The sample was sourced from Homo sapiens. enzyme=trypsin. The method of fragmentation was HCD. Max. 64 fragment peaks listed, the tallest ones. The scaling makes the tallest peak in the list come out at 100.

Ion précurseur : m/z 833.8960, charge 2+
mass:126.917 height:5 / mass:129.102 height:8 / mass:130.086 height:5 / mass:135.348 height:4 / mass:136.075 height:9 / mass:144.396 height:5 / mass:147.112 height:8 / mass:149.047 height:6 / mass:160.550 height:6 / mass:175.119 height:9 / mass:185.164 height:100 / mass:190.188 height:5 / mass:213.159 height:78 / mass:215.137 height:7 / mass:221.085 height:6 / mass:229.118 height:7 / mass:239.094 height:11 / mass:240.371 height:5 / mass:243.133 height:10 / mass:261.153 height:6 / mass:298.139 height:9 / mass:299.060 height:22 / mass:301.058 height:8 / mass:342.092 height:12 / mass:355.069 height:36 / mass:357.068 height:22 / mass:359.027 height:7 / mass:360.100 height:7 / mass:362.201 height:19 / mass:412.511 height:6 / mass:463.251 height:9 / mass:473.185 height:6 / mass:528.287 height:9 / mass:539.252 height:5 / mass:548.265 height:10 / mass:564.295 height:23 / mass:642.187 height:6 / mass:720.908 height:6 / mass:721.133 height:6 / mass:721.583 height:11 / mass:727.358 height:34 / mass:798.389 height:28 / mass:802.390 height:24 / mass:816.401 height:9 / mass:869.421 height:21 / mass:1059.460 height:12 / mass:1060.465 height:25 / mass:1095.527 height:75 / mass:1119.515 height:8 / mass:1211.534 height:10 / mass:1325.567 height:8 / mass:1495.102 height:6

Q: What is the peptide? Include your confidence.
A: VLEDDPEAAYTTTGGK
Match probability: 0.99

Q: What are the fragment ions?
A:
y1 +K 147.112
y3 +GG 261.153
y4 +T 362.201
y5 +T 463.251
y6 +T 564.295
y7 +Y 727.358
y8 +A 798.389
y9 +A 869.421
y11 +PE 1095.527
y11++ 548.265
y13 +DD 1325.567
b2 +VL 213.159
y1-H2O 129.102
y1-NH3 130.086
y11-H2O++ 539.252
a2 185.164
int(LE-CO) 215.137
int(LE) 243.133
int(PEA) 298.139
int(EDD-H2O) 342.092
int(EDD) 360.100
int(LEDD) 473.185
Imm-Y 136.075

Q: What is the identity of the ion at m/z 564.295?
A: The ion y6 accounts for m/z 564.295: the last 6 residues (TTTGGK), charge 1+.

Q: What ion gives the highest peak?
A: m/z 185.164 is labelled a2, which refers to the first 2 residues (VL), charge 1+, minus CO.

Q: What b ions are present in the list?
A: b2.

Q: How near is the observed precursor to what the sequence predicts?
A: Compared with the calculated m/z (833.8940), the error amounts to +2.5 ppm.